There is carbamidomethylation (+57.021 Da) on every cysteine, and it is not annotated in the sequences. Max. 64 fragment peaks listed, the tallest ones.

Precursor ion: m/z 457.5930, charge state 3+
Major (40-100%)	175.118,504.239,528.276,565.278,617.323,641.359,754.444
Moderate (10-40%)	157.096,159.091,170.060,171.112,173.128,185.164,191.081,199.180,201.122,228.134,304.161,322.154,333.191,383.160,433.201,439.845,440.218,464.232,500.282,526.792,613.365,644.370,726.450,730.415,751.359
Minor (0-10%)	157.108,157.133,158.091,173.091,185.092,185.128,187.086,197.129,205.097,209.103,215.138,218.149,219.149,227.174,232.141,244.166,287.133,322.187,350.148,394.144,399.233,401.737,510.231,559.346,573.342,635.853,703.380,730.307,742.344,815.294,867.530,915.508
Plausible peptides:
- RLEELLLAEER (almost certain, 99%)
Modifications: none
Error: +0.5 ppm
Explained intensity: 55%
Observed mass: 1369.757 Da
Residues the ladder does not order: R1-E3
Identified fragments: y1-H2O (157.108); LA-CO internal (157.133); y1-NH3 (158.091); y1 (175.118); LA internal (185.128); LL-CO internal (199.180); LL internal (227.174); y2-NH3 (287.133); y2 (304.161); b3 (399.233); y3 (433.201); a4 (500.282); y4 (504.239); b4 (528.276); a5 (613.365); y5 (617.323); b5 (641.359); a6 (726.450); b6 (754.444); b7 (867.530)

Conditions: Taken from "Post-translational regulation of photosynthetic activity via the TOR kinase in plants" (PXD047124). The analysed material came from Nicotiana benthamiana. Sample conditions: material: leaf; treatment: biotin labelling; time: 30 min; extract: streptavidin enrichment of biotinylated proteins. Proteolytic enzyme: trypsin. The fragmentation method was HCD, and the measurements were made on Q Exactive.